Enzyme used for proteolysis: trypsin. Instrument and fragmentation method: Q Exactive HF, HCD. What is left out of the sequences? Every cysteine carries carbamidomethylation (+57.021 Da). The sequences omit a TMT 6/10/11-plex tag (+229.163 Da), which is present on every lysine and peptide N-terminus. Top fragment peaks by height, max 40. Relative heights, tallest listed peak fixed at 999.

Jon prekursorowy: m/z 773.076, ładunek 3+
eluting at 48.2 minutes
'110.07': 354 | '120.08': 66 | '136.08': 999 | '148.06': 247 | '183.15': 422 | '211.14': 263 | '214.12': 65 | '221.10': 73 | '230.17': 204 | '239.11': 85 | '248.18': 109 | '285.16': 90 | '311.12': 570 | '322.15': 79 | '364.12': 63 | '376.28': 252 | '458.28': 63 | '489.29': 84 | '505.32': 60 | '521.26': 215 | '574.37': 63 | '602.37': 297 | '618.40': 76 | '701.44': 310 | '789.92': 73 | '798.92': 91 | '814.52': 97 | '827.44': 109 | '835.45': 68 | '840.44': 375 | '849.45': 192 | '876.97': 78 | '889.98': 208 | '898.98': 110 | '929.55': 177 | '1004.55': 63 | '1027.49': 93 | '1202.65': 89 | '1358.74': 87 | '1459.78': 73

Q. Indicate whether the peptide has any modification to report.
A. No, none to report.

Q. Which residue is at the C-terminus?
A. Glutamate, i.e. E.

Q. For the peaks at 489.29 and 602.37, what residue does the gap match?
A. The gap comes to 113.08. The residue that fits is leucine or isoleucine (L/I), residue mass 113.08.

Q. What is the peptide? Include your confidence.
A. TTGIVLDTGDGVTHTVPIYE, probability 99%

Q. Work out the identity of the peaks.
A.
110.07,imm H
136.08,imm Y
148.06,y1
183.15,internal PI-CO
211.14,internal PI
221.10,internal TH-H2O
230.17,intact tag
239.11,internal TH
311.12,y2
489.29,b3
521.26,y4
574.37,a4
602.37,b4
701.44,b5
789.92,b14-H2O++
798.92,b14++
814.52,b6
840.44,b15-H2O++
849.45,b15++
889.98,b16-H2O++
898.98,b16++
929.55,b7
1202.65,b10
1358.74,b12
1459.78,b13

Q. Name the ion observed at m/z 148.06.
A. It is y1 at m/z 148.06: the last residue (E), charge 1+.